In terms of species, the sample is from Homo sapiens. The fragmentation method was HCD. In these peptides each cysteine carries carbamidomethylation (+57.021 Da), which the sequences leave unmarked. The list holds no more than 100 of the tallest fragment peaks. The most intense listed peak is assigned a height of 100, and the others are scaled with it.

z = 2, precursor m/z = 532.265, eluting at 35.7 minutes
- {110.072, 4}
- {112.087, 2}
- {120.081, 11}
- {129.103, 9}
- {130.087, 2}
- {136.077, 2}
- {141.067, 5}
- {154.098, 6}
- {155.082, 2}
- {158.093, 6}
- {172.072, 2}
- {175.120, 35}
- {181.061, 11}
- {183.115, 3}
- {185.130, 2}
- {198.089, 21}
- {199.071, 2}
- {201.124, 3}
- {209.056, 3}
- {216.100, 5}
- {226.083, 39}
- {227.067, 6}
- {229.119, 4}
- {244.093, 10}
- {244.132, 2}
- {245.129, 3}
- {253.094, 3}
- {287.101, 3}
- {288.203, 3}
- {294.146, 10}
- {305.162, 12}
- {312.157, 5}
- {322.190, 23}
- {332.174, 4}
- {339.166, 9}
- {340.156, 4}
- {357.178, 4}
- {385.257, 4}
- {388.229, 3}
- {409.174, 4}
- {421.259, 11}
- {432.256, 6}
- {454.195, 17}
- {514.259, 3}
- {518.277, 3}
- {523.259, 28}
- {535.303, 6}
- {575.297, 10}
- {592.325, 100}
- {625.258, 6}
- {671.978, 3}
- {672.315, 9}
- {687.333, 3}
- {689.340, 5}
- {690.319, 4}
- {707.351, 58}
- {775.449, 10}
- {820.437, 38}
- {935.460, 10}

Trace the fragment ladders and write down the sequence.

The precursor m/z of 532.265 at charge 2+ translates to a neutral mass of 1062.515 Da.

y fragments, read from the C-terminus, starting with one water and one proton (19.018):
y1 175.120: +156.102 = R
y2 322.190: +147.070 = F
y3 421.259: +99.069 = V
y4 535.303: +114.044 = N
y5 592.325: +57.022 = G
y6 707.351: +115.026 = D
y7 820.437: +113.086 = L/I
y8 935.460: +115.023 = D
Subtract the last y ion from the whole peptide (MH+): 128.06 = Q

Starting from a proton (1.007), the b series reads from the N-terminus:
b2 244.093: +243.086 = possibly D + Q, or E + N, or G + W
b3 357.178: +113.085 = L/I

The spectrum is assigned to QDLDGNVFR, calculated mass 1062.509 Da. Caveat: nothing in these steps tells L from I.

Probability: 99%
Matched peaks:
| m/z | ion |
|---|---|
| 175.120 | y1 |
| 322.190 | y2 |
| 421.259 | y3 |
| 535.303 | y4 |
| 592.325 | y5 |
| 707.351 | y6 |
| 820.437 | y7 |
| 935.460 | y8 |
| 244.093 | b2 |
| 357.178 | b3 |
| 158.093 | y1-NH3 |
| 305.162 | y2-NH3 |
| 518.277 | y4-NH3 |
| 575.297 | y5-NH3 |
| 689.340 | y6-H2O |
| 690.319 | y6-NH3 |
| 226.083 | b2-H2O |
| 227.067 | b2-NH3 |
| 339.166 | b3-H2O |
| 340.156 | b3-NH3 |
| 454.195 | b4-H2O |
| 625.258 | b6-H2O |
| 216.100 | a2 |
| 523.259 | prec-H2O++ |
| 172.072 | internal-GN |
| 201.124 | internal-DL-CO |
| 229.119 | internal-DL |
| 287.101 | internal-DGN |
| 112.087 | imm. R-NH3 |
| 120.081 | imm. F |